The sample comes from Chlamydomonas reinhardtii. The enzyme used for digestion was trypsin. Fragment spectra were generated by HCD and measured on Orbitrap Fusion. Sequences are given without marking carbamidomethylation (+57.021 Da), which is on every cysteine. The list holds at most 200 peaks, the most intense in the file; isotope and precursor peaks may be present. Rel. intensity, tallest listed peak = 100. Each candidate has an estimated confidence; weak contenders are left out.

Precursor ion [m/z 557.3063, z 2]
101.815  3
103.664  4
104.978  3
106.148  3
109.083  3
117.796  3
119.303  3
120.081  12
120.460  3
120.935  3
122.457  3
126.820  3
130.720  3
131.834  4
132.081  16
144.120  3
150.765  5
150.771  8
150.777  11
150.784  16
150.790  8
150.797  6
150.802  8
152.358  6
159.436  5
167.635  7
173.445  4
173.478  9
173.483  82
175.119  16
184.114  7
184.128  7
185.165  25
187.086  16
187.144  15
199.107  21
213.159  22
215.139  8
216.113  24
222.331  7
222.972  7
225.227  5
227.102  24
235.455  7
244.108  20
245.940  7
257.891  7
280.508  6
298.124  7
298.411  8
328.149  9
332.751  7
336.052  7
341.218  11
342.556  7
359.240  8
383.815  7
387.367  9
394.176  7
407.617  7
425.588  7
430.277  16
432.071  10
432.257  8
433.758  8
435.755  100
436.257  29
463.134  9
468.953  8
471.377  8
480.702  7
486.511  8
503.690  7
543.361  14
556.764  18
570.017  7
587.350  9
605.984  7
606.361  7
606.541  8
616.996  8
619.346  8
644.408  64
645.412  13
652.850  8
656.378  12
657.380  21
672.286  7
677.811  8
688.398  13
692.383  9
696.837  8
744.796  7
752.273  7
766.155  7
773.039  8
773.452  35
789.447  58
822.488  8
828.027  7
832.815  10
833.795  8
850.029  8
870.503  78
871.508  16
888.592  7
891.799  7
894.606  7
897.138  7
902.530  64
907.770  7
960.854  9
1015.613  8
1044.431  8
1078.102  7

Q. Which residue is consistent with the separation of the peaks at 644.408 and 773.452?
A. The interval measures 129.044 and matches glutamate (E), residue mass 129.043.

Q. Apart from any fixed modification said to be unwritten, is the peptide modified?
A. No modifications to list.

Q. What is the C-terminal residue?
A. Arginine [R].

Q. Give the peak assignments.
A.
y(1)	175.119
y(3)	359.240
y(4)	430.277
y(5)	543.361
y(6)	644.408
y(7)	773.452
y(8)	870.503
y(8)++	435.755
b(2)	244.108
a(2)	216.113
internal-PET	328.149
y(8)++ 13C	436.257
y(6) 13C	645.412
y(8) 13C	871.508

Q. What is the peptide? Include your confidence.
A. GWPETIAALR - very high, 99%
Probably co-isolated: VLITTDLLAR/2 at m/z 557.85, with b(2) 213.159, y(5) 587.350, y(6) 688.398, y(7) 789.447, y(8) 902.530, y(9) 1015.613